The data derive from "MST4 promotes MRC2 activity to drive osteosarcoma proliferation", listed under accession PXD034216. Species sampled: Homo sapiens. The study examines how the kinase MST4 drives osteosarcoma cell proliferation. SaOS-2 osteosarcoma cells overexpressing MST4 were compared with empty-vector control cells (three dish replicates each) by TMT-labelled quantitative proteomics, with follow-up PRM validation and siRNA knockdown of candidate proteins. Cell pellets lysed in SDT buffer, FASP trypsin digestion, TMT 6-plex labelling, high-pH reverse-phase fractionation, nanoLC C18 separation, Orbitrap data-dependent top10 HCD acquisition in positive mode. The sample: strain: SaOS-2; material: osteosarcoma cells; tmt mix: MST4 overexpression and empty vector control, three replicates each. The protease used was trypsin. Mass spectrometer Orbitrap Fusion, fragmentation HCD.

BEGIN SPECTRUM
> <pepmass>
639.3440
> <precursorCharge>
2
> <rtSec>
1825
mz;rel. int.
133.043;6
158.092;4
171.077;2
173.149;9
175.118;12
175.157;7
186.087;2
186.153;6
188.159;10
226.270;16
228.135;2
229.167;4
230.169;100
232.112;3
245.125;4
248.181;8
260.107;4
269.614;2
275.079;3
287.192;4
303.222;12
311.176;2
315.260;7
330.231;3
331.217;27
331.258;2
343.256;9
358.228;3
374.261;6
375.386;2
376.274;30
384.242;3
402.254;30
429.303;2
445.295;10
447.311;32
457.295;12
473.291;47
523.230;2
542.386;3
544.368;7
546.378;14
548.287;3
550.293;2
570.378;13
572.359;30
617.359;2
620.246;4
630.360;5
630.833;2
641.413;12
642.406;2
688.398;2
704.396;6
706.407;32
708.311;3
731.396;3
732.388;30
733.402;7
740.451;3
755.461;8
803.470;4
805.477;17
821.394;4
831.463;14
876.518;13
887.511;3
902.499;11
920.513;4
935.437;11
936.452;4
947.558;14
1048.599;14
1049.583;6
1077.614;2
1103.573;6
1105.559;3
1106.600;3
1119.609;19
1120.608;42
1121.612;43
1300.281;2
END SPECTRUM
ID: (tmt)-INLANC(cam)TSR [0.90]
Modifications: a TMT 6/10/11-plex tag on the N-terminus and carbamidomethylation on C6 | Elemental formula: C49[13C]4H93N16[15N]O17S | Monoisotopic mass: 1276.6761 Da | Matched intensity: 25% | Bonds covered: 6 of 8 | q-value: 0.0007 | Protein: Anillin (ANLN, Q9NQW6) | Species: Homo sapiens | Order taken from the database: C6-S8
Peak labels: y1+ = 175.12, y4+ = 523.23, y6+ = 708.31, y7+ = 821.39, y8+ = 935.44, b1+ = 343.26, b2+ = 457.30, b3+ = 570.38, b4+ = 641.41, b5+ = 755.46, b8+ = 1103.57, y1-NH3+ = 158.09, y2-NH3+ = 245.13, y5-NH3+ = 620.25, a1+ = 315.26, a2+ = 429.30, a3+ = 542.39, prec-NH3++ = 630.83, C(cam) immonium = 133.04, cleaved tag = 230.17